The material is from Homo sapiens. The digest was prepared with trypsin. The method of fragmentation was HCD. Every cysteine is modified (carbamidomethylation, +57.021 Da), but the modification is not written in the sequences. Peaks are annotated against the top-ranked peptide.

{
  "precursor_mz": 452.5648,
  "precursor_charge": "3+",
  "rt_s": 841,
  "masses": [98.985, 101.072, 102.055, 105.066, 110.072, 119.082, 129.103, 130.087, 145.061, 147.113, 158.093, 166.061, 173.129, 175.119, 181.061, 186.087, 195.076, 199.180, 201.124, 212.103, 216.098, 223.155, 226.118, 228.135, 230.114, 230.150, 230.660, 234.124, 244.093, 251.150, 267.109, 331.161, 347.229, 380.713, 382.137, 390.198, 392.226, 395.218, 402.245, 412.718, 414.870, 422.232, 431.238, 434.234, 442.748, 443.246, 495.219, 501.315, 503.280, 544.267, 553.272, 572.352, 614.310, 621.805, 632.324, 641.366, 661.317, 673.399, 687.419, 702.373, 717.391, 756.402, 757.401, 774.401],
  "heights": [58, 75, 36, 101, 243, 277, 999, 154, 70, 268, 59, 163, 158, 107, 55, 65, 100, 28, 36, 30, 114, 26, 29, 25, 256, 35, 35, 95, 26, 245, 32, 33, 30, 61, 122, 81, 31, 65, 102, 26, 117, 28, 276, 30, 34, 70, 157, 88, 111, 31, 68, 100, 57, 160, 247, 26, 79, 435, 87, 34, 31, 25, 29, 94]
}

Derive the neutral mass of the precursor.
Mass (neutral) 1354.673 Da, computed as (m/z − 1.00728) × 3.

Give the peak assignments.
147.113 [y1 +K] | 390.198 [y3 +NE] | 503.280 [y4 +I] | 632.324 [y5 +E] | 380.713 [y6 2+ +K] | 431.238 [y7 2+ +T] | 553.272 [y9 2+ +ED] | 621.805 [y10 2+ +H] | 414.870 [y10 3+] | 251.150 [b2 +IH] | 495.219 [b4 +ED] | 129.103 [y1-H2O] | 130.087 [y1-NH3] | 614.310 [y5-H2O] | 422.232 [y7-H2O 2+] | 544.267 [y9-H2O 2+] | 223.155 [a2] | 382.137 [internal HED] | 102.055 [E immonium] | 110.072 [H immonium]

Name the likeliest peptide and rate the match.
IHEDTKEINEK
Match confidence: 0.99
Competing matches: none